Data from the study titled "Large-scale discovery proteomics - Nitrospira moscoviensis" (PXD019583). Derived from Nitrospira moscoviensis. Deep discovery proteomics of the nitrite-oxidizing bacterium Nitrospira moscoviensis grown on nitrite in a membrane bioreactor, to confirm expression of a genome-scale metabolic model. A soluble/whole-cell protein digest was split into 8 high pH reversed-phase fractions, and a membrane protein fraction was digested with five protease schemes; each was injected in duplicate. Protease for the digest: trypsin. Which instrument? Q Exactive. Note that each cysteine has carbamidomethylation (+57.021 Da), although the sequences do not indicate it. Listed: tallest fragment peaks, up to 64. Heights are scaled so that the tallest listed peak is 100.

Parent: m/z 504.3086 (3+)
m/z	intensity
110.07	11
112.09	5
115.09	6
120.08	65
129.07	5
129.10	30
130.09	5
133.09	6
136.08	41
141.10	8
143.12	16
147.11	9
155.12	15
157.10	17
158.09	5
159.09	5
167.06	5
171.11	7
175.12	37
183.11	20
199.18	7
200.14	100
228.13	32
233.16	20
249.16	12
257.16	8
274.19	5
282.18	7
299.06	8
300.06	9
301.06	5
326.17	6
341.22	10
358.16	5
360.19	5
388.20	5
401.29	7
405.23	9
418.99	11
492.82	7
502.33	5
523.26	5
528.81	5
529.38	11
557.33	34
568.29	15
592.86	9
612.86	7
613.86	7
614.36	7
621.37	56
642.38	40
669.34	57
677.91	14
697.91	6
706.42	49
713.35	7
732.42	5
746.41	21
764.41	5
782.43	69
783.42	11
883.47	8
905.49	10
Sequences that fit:
1) VGIGAEAIRDLLRK 0.99
Modifications: none; Calculated mass: 1509.8991 Da; Mass error: +3.2 ppm; Cleavages seen: 7 of 13; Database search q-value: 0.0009; Protein: DNA-directed RNA polymerase subunit beta' (rpoC, A0A0K2G9J9); Location: 179-192; Organism: Nitrospira moscoviensis; Measured neutral mass: 1509.904 Da; Residues the ladder does not order: A5-E6, A7-D10, L11-R13
Fragment ions:
m/z 147.11: y1
m/z 529.38: y4
m/z 492.82: y8^2
m/z 592.86: y10^2
m/z 621.37: y11^2
m/z 677.91: y12^2
m/z 706.42: y13^2
m/z 157.10: b2
m/z 130.09: y1-17
m/z 200.14: y3-17^2
m/z 612.86: y11-17^2
m/z 697.91: y13-17^2
m/z 129.10: a2
m/z 228.13: int(GIG)
m/z 112.09: immonium R-17